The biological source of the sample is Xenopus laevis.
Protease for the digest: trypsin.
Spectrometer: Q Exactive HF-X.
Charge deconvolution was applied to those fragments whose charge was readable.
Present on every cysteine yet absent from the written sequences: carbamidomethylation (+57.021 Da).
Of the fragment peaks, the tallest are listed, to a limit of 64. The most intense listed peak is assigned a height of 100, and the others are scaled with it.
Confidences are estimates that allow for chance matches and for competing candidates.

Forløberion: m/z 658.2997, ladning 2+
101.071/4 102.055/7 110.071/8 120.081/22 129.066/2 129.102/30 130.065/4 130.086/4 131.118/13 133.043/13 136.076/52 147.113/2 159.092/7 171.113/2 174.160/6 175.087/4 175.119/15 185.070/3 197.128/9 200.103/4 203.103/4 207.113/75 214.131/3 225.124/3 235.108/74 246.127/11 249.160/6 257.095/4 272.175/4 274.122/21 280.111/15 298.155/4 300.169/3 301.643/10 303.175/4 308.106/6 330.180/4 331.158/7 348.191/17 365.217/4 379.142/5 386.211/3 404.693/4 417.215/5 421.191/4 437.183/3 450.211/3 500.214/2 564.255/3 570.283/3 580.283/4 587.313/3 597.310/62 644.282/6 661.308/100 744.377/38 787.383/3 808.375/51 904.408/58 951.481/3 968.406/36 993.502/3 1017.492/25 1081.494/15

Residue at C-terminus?
Arginine (R)

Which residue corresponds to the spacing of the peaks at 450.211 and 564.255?
The difference is 114.044, which corresponds to asparagine (N), residue mass 114.043.

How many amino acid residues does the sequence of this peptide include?
It contains 10 residues.

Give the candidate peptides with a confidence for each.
{"AYLCFPNM[+15.9949]QR": "near certain, 99%"}

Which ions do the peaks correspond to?
101.071,imm(Q)
120.081,imm(F)
133.043,imm(C(cam))
136.076,imm(Y)
175.119,y1+
207.113,a2+
235.108,b2+
246.127,LC-CO internal
274.122,LC internal
280.111,CF-CO internal
303.175,y2+
308.106,CF internal
330.180,b3-H2O+
331.158,y5++
348.191,b3+
386.211,y3-CH4SO+
404.693,y6++
421.191,LCF internal
437.183,YLC internal
450.211,y3+
564.255,y4+
597.310,y5-CH4SO+
644.282,y5-NH3+
661.308,y5+
744.377,y6-CH4SO+
808.375,y6+
904.408,y7-CH4SO+
968.406,y7+
1017.492,y8-CH4SO+
1081.494,y8+

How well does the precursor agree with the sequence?
Error in ppm: -0.1 (calculated m/z 658.2997).

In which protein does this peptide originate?
Osteomodulin (LOC108714577, A0A8J0V3M4), residues 346 to 355 (other genes whose proteins hold it: 3).